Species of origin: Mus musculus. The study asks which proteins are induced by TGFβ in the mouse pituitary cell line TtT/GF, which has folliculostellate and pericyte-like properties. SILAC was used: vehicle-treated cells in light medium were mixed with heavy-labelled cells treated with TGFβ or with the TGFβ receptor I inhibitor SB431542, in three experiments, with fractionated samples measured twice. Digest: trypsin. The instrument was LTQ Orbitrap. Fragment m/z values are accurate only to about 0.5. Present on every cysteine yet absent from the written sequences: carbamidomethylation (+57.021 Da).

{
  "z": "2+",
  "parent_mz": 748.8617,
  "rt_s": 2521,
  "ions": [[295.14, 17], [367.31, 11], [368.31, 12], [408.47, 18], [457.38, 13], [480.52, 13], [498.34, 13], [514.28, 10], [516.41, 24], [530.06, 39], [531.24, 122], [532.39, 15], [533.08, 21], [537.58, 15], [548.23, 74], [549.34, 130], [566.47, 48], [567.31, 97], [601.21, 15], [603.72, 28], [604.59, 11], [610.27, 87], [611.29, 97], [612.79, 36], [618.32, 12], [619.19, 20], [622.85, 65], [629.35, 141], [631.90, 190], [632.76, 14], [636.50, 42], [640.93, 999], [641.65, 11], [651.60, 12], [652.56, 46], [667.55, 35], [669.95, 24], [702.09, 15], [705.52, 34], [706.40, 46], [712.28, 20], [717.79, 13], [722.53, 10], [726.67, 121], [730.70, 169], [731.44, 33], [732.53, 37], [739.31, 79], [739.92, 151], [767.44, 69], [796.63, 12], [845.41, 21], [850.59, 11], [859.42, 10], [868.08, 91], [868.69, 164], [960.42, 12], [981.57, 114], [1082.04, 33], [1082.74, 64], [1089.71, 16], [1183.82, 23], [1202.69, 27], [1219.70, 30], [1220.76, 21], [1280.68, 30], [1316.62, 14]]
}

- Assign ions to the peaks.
  516.41: b5+
611.29: b6-H2O+
629.35: b6+
631.90: y11-H2O++
640.93: y11++
652.56: y5+
730.70: b7+
739.92: prec-H2O++
767.44: y6+
845.41: b8+
868.69: y7+
981.57: y8+
1082.74: y9+
1183.82: y10+
1202.69: b11+
1280.68: y11+

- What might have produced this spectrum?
  TDPTTLTDDEINR(+6)
Assignment confidence: 0.99

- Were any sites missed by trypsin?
  No site was missed.

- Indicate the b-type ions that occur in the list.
  b5, b6, b7, b8 and b11.